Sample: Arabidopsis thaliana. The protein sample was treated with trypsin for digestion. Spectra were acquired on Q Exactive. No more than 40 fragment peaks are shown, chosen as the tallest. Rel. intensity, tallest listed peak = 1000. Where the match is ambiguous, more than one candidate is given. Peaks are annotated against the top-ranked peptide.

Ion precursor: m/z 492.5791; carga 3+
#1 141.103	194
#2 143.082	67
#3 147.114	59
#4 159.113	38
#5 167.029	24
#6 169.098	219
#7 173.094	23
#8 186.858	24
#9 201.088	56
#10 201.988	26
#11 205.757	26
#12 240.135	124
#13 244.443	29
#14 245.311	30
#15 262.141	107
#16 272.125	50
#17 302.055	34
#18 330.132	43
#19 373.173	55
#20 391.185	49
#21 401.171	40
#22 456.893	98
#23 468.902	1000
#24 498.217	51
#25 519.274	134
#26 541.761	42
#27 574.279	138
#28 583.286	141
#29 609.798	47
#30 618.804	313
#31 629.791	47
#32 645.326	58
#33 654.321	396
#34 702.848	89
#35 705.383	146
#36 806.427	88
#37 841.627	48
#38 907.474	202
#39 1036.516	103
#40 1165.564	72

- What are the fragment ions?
  147.114 = y1 +K, 262.141 = y2 +D, 391.185 = y3 +E, 519.274 = y4 +K, 705.383 = y6 +SV, 806.427 = y7 +T, 907.474 = y8 +T, 1036.516 = y9 +E, 1165.564 = y10 +E, 583.286 = y10++, 618.804 = y11++ +A, 654.321 = y12++ +A, 702.848 = y13++ +P, 468.902 = y13+++, 169.098 = b2 +AP, 240.135 = b3 +A, 373.173 = y3-H2O, 574.279 = y10-H2O++, 609.798 = y11-H2O++, 645.326 = y12-H2O++, 141.103 = a2, 143.082 = int. AA, 173.094 = int. AE-CO, 201.088 = int. AE, 272.125 = int. AAE, 330.132 = int. AEE, 401.171 = int. AAEE

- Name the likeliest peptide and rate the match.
  - APAAEETTSVKEDK - firm